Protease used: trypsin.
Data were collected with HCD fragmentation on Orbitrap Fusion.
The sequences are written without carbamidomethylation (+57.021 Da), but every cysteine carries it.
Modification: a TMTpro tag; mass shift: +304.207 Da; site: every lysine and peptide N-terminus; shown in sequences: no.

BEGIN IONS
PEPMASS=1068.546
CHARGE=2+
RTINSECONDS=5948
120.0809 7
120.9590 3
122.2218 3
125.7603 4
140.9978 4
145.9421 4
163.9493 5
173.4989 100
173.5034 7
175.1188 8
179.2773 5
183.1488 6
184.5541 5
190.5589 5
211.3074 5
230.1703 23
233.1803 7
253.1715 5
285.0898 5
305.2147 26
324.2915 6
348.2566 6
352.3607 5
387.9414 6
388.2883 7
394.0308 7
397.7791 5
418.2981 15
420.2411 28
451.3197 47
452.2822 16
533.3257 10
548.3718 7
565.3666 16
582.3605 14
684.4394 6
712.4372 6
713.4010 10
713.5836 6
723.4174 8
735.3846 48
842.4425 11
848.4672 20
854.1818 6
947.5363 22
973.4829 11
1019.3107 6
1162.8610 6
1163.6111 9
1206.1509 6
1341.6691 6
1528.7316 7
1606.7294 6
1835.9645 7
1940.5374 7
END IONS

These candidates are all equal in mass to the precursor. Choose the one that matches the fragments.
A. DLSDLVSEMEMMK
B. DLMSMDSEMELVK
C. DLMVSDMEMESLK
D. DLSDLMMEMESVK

DLSDLVSEMEMMK (A).

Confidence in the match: secure, 99%
Peaks accounted for:
735.38  b4
451.32  y1
420.24  b1
305.21  whole tag
947.54  b6
848.47  b5
582.36  y2
842.44  y4
973.48  y5
533.33  b2
713.40  y3
1163.61  b8